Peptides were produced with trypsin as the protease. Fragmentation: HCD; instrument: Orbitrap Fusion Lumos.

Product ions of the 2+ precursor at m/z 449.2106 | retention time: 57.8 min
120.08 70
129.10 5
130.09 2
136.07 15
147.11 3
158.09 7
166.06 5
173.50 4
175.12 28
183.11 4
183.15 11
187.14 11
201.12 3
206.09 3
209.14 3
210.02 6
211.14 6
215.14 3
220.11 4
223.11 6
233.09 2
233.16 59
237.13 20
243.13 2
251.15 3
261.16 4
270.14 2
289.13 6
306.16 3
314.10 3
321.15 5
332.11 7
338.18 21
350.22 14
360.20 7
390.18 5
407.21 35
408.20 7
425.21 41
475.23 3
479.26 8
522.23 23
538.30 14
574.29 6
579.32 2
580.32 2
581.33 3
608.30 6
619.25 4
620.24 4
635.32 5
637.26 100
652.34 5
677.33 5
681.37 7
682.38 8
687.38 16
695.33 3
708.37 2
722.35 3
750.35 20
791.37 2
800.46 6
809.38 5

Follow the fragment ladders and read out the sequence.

For the precursor at m/z 449.2106 in charge state 2+, the neutral mass is 896.407 Da.

Stepping through the y ions from the C-terminus, beginning from water plus a proton (19.018):
y1 175.12: +156.10 = R
y2 306.16: +131.04 = M
y3 407.21: +101.05 = T
y4 522.23: +115.02 = D
y5 637.26: +115.03 = D
y6 750.35: +113.09 = L/I
Last y ion to MH+: 147.06 = F

This spectrum was matched to FIDDTMR, which has a computed mass of 896.406 Da. These steps cannot tell L from I.

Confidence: 0.99
Matched peaks:
637.26,y5
120.08,imm. F
233.16,a2
407.21,y3
175.12,y1
522.23,y4
750.35,y6
158.09,y1-NH3
332.11,DDT internal
289.13,y2-NH3
390.18,y3-NH3
620.24,y5-NH3
619.25,y5-H2O
261.16,b2
314.10,DDT-H2O internal
306.16,y2
233.09,TM internal